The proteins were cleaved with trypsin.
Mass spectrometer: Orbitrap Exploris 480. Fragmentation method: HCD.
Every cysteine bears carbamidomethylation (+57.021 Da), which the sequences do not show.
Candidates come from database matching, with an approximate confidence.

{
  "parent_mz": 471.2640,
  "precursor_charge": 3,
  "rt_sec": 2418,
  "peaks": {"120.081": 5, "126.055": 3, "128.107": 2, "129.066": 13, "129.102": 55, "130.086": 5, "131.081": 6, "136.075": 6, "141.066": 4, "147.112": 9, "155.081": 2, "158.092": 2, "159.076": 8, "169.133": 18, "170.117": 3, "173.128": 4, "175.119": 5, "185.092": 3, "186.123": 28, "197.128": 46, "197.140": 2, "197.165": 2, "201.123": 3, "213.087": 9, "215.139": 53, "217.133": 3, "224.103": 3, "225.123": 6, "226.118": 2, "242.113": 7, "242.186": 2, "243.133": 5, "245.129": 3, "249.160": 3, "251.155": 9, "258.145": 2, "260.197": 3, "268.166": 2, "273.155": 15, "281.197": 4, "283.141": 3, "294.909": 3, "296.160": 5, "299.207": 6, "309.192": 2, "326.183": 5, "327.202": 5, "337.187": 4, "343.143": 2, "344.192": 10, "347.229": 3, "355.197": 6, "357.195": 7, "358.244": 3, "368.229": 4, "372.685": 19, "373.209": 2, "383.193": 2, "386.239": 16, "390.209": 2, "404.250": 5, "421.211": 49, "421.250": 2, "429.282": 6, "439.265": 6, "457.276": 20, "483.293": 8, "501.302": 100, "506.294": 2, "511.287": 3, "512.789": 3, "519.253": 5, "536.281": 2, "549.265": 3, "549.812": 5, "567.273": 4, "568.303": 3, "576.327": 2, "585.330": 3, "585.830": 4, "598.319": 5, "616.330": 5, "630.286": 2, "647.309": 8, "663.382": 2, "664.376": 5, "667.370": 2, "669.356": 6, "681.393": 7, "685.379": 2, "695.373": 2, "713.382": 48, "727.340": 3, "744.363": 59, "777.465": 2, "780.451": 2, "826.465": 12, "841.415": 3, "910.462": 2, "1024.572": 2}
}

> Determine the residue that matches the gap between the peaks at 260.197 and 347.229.
The gap amounts to 87.032; the matching residue is serine (S) at residue mass 87.032.

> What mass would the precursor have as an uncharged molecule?
1410.770 Da, from (m/z − 1.00728) × 3.

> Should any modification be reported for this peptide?
No reportable modification.

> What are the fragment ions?
ion	m/z
y1 +K	147.112
y2 +L	260.197
y3 +S	347.229
y4 +G	404.250
y5 +P	501.302
y5²⁺	251.155
y6 +D	616.330
y7 +P	713.382
y7²⁺	357.195
y8 +I	826.465
y10²⁺ +GK	506.294
y11²⁺ +S	549.812
y12²⁺ +A	585.330
b2 +EI	243.133
y1-H2O	129.102
y1-NH3	130.086
y2-H2O	242.186
y4-H2O	386.239
y5-H2O	483.293
y6-H2O	598.319
y7-H2O	695.373
y12-H2O²⁺	576.327
b2-H2O	225.123
b3-H2O	296.160
b4-H2O	383.193
b6-H2O	568.303
b7-H2O	681.393
a2	215.139
int. PGS-H2O	224.103
int. PGS	242.113
int. GSL	258.145
int. SGK	273.155
int. GKI	299.207
int. ASGK	344.192
int. PGSL	355.197
int. PDPGSL	567.273
y12²⁺ iso1	585.830

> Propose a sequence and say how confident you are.
EIASGKIPDPGSLK (firm)

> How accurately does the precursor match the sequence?
The error is -1.2 ppm relative to the theoretical m/z of 471.2646.

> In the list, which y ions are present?
y1, y2, y3, y4, y5, y6, y7, y8, y10, y11 and y12.